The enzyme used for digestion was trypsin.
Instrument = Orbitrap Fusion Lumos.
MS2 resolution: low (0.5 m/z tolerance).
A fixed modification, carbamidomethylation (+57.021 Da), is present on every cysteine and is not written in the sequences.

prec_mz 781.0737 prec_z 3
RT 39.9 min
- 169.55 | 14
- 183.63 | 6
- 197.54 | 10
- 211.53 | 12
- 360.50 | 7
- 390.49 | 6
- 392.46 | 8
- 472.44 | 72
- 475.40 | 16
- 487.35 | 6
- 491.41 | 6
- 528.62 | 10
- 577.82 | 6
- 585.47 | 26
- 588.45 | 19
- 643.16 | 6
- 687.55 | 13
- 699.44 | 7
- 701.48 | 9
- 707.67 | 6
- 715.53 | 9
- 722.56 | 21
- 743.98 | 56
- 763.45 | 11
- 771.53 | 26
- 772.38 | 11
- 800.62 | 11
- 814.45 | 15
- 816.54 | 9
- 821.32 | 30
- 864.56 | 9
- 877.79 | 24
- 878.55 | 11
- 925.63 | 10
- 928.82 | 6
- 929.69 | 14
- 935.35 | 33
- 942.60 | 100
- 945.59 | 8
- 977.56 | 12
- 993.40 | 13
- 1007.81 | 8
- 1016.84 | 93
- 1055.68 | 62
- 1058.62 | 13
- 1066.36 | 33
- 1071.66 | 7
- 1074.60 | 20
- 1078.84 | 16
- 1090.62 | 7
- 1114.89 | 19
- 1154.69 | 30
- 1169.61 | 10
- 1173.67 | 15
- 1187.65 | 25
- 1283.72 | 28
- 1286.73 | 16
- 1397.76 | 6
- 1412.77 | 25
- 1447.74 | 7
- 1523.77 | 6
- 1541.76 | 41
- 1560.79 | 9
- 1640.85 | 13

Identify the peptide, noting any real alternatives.
  IPVYDLVEEEVIYGHLPAER (0.99)

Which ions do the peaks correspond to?
390.49 is y7 2+, 472.44 is y4, 528.62 is y9 2+, 577.82 is y10 2+, 585.47 is y5, 588.45 is b5, 701.48 is b6, 722.56 is y6, 771.53 is y13 2+, 800.62 is b7, 821.32 is y14 2+, 877.79 is y15 2+, 925.63 is y8-NH3, 929.69 is b8, 935.35 is y16 2+, 942.60 is y8, 1007.81 is y17-H2O 2+, 1016.84 is y17 2+, 1055.68 is y9, 1058.62 is b9, 1066.36 is y18 2+, 1114.89 is y19 2+, 1154.69 is y10, 1169.61 is b10-H2O, 1187.65 is b10, 1283.72 is y11, 1286.73 is b11, 1412.77 is y12, 1523.77 is y13-H2O, 1541.76 is y13, 1640.85 is y14

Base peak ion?
mz=942.60; ion=y8; description=the last 8 residues (YGHLPAER), charge 1+